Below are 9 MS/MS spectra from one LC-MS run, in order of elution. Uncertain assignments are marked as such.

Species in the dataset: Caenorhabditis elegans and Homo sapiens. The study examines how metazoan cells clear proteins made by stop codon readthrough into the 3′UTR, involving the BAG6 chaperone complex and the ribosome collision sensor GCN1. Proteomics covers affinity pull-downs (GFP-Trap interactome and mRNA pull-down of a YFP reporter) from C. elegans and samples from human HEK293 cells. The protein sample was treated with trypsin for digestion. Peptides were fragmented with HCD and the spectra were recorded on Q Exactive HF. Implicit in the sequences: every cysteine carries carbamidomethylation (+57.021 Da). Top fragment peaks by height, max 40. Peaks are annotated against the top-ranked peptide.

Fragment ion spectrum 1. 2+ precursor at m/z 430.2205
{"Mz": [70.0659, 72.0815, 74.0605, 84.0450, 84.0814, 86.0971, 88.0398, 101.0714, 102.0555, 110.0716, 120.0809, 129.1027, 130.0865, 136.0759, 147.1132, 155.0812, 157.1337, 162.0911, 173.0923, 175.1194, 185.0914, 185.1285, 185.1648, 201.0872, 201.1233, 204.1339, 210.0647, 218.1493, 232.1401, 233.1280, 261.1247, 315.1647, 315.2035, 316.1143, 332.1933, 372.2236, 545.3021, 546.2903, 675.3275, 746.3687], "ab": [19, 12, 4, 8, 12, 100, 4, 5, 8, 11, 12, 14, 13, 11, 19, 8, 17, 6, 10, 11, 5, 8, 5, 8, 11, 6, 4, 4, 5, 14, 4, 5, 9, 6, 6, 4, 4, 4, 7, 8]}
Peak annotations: nothing assigned
Hits: none found

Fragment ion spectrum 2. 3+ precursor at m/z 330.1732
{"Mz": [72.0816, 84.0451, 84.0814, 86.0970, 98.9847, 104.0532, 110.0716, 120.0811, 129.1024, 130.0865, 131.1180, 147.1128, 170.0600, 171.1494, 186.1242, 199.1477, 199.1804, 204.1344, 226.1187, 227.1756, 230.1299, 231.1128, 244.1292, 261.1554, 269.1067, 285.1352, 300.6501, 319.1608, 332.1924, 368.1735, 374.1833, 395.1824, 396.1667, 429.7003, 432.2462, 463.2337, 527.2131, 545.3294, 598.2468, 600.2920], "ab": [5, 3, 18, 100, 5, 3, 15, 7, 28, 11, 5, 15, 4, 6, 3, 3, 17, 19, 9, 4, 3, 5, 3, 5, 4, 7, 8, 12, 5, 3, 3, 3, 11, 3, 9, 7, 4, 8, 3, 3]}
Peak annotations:
ion	m/z
Imm-Q-17	84.05
Imm-K-17	84.08
Imm-L/I	86.10
Imm-M	104.05
Imm-H	110.07
Imm-F	120.08
y1-18	129.10
y1-17	130.09
y1	147.11
y2-17	244.13
y2	261.16
int HM	269.11
int FH	285.14
y5^2	300.65
y3	332.19
y6^2	374.18
y7-17^2	429.70
y4	463.23
y5	600.29
Hits: {"LQFHMANK": 0.99}

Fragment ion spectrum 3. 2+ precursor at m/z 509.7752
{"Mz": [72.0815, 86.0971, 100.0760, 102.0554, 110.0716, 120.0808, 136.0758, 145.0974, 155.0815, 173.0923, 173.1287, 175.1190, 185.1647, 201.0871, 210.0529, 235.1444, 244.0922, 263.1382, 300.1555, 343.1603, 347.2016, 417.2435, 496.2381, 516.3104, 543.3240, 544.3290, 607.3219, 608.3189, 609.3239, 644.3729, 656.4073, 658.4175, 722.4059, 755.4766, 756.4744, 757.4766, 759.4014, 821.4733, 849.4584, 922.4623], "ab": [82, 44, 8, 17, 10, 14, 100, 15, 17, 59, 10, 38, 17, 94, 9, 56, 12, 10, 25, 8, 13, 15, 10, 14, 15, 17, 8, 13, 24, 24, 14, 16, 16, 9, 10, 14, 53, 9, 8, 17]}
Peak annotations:
ion	m/z
Imm-L/I	86.10
Imm-E	102.06
y1	175.12
y3	417.24
y5	644.37
y6	757.48
Hits: {"TCLARIER": 0.40}

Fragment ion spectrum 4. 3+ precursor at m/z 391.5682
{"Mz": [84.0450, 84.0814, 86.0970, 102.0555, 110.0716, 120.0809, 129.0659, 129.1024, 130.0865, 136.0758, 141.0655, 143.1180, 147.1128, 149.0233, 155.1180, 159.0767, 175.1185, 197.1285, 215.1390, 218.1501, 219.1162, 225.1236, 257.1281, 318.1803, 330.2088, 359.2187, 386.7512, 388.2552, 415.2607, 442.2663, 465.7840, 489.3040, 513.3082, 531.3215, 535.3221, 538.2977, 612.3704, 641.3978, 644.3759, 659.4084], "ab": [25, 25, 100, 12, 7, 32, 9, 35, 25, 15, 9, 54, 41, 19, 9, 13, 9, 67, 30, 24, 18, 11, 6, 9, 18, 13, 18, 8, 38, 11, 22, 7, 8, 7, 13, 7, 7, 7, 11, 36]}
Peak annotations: nothing assigned
Hits: no confident match

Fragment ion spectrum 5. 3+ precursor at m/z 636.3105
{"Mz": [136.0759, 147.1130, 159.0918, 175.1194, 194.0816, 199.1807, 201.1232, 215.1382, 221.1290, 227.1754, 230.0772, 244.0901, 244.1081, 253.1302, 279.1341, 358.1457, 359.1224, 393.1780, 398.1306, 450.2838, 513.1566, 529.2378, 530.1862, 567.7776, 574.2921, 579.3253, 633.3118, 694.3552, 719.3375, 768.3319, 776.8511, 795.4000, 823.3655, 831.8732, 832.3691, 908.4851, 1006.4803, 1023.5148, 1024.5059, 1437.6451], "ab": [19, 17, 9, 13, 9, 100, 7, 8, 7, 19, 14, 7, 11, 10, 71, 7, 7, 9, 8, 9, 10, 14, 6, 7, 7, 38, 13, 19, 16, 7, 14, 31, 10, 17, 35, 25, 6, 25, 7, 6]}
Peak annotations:
ion	m/z
y1	147.11
a2	199.18
int LT	215.14
b2	227.18
int DN	230.08
y3	450.28
y9-17^2	567.78
y4	579.33
y10^2	633.31
y5	694.36
y12^2	719.34
y13-17^2	768.33
y13^2	776.85
y6	795.40
y14-18^2	831.87
y14-17^2	832.37
y7	908.49
y8-17	1006.48
y8	1023.51
Hits: {"LIQDGDNQDLTDERFK": 0.99}

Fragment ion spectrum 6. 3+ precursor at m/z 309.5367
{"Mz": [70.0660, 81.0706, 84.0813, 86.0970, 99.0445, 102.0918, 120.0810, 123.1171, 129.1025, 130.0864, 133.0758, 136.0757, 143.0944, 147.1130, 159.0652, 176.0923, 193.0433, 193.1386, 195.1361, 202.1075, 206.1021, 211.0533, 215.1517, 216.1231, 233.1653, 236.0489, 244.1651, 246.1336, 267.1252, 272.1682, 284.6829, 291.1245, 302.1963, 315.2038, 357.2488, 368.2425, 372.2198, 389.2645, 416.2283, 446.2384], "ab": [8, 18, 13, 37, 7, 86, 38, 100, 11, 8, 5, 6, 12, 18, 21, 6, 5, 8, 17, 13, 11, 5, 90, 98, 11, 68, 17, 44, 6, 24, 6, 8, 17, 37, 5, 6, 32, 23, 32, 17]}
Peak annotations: nothing assigned
Hits: no confident match

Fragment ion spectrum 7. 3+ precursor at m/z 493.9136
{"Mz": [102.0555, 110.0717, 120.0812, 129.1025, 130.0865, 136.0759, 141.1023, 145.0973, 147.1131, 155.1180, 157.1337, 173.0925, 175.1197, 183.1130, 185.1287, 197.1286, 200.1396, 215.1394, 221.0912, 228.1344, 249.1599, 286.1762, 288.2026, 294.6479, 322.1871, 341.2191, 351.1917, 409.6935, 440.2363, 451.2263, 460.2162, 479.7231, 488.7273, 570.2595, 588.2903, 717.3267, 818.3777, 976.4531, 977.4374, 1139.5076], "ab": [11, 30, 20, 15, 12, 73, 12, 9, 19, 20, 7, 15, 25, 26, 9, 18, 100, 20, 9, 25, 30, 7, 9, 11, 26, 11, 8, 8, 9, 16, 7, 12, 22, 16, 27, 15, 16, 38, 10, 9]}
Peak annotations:
ion	m/z
Imm-E	102.06
Imm-H	110.07
Imm-F	120.08
Imm-Y	136.08
y1	175.12
a2	200.14
int YG	221.09
b2	228.13
y4^2	294.65
y2	322.19
b3	341.22
y6^2	409.69
y3	451.23
y7^2	460.22
y8-18^2	479.72
y8^2	488.73
y9^2	570.26
y4	588.29
y5	717.33
y6	818.38
y8	976.45
y9	1139.51
Hits: {"NLLYGTTEHEFR": 0.99}

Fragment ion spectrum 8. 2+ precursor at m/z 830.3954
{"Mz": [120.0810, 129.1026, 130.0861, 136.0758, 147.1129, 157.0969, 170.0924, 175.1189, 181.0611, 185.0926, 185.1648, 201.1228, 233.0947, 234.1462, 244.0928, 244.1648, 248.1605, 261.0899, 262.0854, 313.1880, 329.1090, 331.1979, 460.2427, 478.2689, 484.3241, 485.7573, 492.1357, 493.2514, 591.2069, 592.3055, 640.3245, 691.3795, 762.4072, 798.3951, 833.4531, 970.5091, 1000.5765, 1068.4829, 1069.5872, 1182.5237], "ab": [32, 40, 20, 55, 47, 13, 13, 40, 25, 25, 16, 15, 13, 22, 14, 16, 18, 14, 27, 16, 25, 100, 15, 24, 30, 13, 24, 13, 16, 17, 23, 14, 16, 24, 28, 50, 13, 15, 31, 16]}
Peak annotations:
ion	m/z
Imm-F	120.08
y1-18	129.10
y1-17	130.09
y1	147.11
int PS-28	157.10
int PS	185.09
y2	234.15
b2	262.09
y3-18	313.19
y3	331.20
y4	478.27
y9^2	485.76
b4	492.14
b5	591.21
y5	592.31
y6	691.38
y7	762.41
precursor-64^2	798.40
y8	833.45
y9	970.51
b10	1068.48
y10	1069.59
b11	1182.52
Hits: {"NM(+15.99)DDVVHAAVNFPSK": 0.99}

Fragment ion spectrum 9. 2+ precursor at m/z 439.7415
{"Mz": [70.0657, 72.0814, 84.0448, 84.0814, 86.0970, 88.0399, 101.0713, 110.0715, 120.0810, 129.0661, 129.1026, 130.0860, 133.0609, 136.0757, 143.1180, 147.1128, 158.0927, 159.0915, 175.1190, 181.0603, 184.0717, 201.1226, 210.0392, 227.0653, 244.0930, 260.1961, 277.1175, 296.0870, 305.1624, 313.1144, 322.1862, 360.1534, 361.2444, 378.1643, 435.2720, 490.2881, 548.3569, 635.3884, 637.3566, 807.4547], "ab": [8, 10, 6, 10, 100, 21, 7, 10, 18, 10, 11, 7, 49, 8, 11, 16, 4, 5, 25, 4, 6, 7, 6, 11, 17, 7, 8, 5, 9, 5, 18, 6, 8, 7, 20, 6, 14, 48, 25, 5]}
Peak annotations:
ion	m/z
Imm-Q-17	84.04
Imm-L/I	86.10
a1	88.04
Imm-Q	101.07
Imm-F	120.08
y1-17	158.09
y1	175.12
int SL	201.12
b2-17	227.07
b2	244.09
y2-17	305.16
b3-18	313.11
y2	322.19
y3	435.27
y4	548.36
y5	635.39
Hits: {"DQSLLFR": 0.90}